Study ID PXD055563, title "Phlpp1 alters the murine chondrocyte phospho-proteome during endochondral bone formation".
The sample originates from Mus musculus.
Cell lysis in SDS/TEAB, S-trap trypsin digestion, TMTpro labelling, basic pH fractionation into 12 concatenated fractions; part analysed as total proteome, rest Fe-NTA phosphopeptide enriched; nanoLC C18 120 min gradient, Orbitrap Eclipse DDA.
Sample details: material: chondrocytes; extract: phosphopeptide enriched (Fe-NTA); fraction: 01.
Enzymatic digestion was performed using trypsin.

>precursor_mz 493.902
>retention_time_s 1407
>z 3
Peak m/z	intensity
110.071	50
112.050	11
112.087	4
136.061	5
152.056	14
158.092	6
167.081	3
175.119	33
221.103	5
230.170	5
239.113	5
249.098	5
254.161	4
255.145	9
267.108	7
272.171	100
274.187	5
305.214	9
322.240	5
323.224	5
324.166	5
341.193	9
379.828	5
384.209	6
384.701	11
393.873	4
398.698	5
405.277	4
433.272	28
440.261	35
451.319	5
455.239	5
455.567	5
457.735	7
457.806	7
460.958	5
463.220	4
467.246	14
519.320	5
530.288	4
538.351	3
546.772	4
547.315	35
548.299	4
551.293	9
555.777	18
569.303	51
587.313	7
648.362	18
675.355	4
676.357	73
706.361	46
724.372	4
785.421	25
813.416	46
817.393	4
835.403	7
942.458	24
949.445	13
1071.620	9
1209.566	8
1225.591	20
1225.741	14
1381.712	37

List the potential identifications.
* [+304.2071]-QNEHEVS[+79.9663]PR: 99%

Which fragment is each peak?
immonium H at 110.07 | immonium R-NH3 at 112.09 | y1-NH3 at 158.09 | y1 at 175.12 | internal EH-CO at 239.11 | internal EH-H2O at 249.10 | y2-H2O at 254.16 | y2-NH3 at 255.15 | internal EH at 267.11 | y2 at 272.17 | intact tag at 305.21 | y3-H3PO4 at 341.19 | b4-NH3++ at 398.70 | a1 at 405.28 | b1 at 433.27 | y4-H3PO4 at 440.26 | b5-NH3++ at 463.22 | a2 at 519.32 | b2-NH3 at 530.29 | b2 at 547.32 | b7-H3PO4++ at 555.78 | y5-H3PO4 at 569.30 | a3 at 648.36 | b3 at 676.36 | y6-H3PO4 at 706.36 | a4 at 785.42 | b4 at 813.42 | y7-H3PO4 at 835.40 | b5 at 942.46 | y8-H3PO4 at 949.45

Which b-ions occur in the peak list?
b1, b2, b3, b4 and b5.

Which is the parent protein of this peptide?
Palmdelphin (Palmd, Q9JHU2), residues 358 to 366.